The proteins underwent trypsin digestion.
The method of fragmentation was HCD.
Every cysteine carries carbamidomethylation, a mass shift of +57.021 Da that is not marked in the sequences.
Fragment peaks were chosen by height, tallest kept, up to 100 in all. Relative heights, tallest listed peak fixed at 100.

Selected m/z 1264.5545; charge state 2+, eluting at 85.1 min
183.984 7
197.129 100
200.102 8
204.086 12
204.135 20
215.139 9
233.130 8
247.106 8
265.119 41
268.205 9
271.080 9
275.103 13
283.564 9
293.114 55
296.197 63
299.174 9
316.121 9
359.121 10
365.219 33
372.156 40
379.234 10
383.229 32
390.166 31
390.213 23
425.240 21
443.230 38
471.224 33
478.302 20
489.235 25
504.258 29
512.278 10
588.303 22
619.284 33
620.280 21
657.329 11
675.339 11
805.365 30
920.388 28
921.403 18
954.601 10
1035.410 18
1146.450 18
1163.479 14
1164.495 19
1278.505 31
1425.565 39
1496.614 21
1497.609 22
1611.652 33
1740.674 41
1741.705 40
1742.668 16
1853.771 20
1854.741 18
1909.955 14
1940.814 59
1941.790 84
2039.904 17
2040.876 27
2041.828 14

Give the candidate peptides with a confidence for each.
EYPVVSIEDAFDQDDWDNWGK
Match confidence: firm
Alternatives: none

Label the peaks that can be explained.
197.13 = int. PV, 204.14 = y2, 265.12 = a2, 275.10 = b2-18, 293.11 = b2, 296.20 = int. PVV, 359.12 = int. DQD, 372.16 = b3-18, 383.23 = int. PVVS, 390.17 = b3, 390.21 = y3, 471.22 = b4-18, 489.24 = b4, 504.26 = y4, 588.30 = b5, 619.28 = y5, 657.33 = b6-18, 675.34 = b6, 805.37 = y6, 920.39 = y7, 1035.41 = y8, 1146.45 = y9-17, 1163.48 = y9, 1278.51 = y10, 1425.57 = y11, 1496.61 = y12, 1497.61 = y12 iso1, 1611.65 = y13, 1740.67 = y14, 1853.77 = y15, 1940.81 = y16

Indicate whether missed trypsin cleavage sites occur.
None.

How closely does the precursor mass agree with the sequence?
Since the calculated m/z is 1264.5481, the error works out to +5.1 ppm.